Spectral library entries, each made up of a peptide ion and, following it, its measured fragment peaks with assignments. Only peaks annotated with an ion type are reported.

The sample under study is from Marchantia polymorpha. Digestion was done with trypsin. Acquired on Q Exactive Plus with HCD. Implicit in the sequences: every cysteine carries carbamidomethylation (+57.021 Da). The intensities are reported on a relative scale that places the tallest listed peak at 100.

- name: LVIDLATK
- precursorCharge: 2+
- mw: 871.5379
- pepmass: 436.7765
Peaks
129.10 / 18 = y1-H2O
130.09 / 10 = y1-NH3
147.11 / 18 = y1
185.16 / 100 = a2
201.12 / 7 = internal ID-CO
213.16 / 26 = b2
229.12 / 10 = internal ID
248.16 / 22 = y2
319.20 / 11 = y3
342.20 / 12 = internal IDL
401.20 / 6 = internal DLAT
432.28 / 19 = y4
547.31 / 17 = y5
660.39 / 83 = y6
759.46 / 18 = y7
How sure: very strong

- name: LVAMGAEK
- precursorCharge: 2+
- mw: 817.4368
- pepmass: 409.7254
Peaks
129.07 / 4 = internal GA
129.10 / 19 = y1-H2O
130.09 / 8 = y1-NH3
143.12 / 8 = internal VA-CO
147.11 / 16 = y1
171.11 / 4 = internal VA
185.16 / 100 = a2
213.16 / 29 = b2
258.14 / 12 = y2-H2O
260.11 / 10 = internal AMG
276.15 / 17 = y2
284.20 / 4 = b3
331.14 / 6 = internal AMGA
347.19 / 5 = y3
404.21 / 24 = y4
535.25 / 18 = y5
606.29 / 95 = y6
705.36 / 19 = y7
How sure: very strong

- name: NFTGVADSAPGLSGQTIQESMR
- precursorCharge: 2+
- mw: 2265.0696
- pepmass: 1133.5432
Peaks
175.12 / 4 = y1
234.12 / 6 = a2
262.12 / 11 = b2
363.17 / 4 = b3
393.19 / 7 = y3
402.18 / 8 = b4-H2O
420.19 / 7 = b4
491.26 / 5 = a5
502.23 / 4 = b5-NH3
519.25 / 8 = b5
522.23 / 4 = y4
573.26 / 5 = b6-NH3
590.29 / 4 = b6
650.29 / 10 = y5
702.35 / 10 = y13++
705.32 / 3 = b7
763.37 / 3 = y6
774.34 / 3 = b8-H2O
792.35 / 3 = b8
845.38 / 8 = b9-H2O
846.36 / 6 = b9-NH3
863.39 / 7 = b9
864.42 / 6 = y7
1049.50 / 10 = y9
1124.54 / 3 = precursor-H2O++
1136.53 / 17 = y10
1249.62 / 3 = y11
1306.65 / 4 = y12
1385.68 / 2 = y13-H2O
1386.67 / 3 = y13-NH3
1403.69 / 100 = y13
1474.73 / 12 = y14
1561.76 / 13 = y15
1676.79 / 11 = y16
1747.82 / 15 = y17
How sure: very strong

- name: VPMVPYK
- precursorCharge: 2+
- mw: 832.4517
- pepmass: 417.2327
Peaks
129.10 / 16 = y1-H2O
130.09 / 9 = y1-NH3
136.08 / 10 = Y immonium
147.11 / 23 = y1
169.13 / 11 = a2
197.13 / 9 = b2
201.11 / 12 = internal PM-CO
229.10 / 20 = internal PM
233.13 / 6 = internal PY-CO
261.12 / 8 = internal PY
310.18 / 19 = y2
328.17 / 17 = b3
367.70 / 100 = y6++
407.23 / 61 = y3
425.22 / 4 = internal PMVP
506.30 / 22 = y4
588.28 / 3 = internal PMVPY
637.34 / 25 = y5
734.39 / 27 = y6
How sure: very strong

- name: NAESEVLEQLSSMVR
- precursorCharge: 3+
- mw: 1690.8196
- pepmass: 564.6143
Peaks
101.07 / 15 = Q immonium
102.06 / 28 = E immonium
158.09 / 23 = a2
175.12 / 18 = y1
186.09 / 20 = b2
199.07 / 5 = internal ES-H2O
215.14 / 5 = internal LE-CO
217.08 / 7 = internal ES
240.10 / 12 = internal EQ-H2O
243.13 / 9 = internal LE
258.11 / 5 = internal EQ
274.19 / 8 = y2
315.13 / 13 = b3
316.15 / 6 = internal SEV
371.19 / 5 = internal LEQ
401.71 / 6 = y7-H2O++
402.16 / 5 = b4
405.23 / 8 = y3
492.26 / 28 = y4
513.19 / 9 = b5-H2O
531.20 / 11 = b5
579.29 / 100 = y5
612.26 / 8 = b6-H2O
613.25 / 8 = b6-NH3
630.27 / 23 = b6
692.37 / 51 = y6
726.33 / 8 = b7-NH3
743.36 / 9 = b7
803.40 / 10 = y7-NH3
820.43 / 33 = y7
931.46 / 5 = y8-H2O
932.44 / 5 = y8-NH3
949.47 / 21 = y8
1062.55 / 8 = y9
How sure: very strong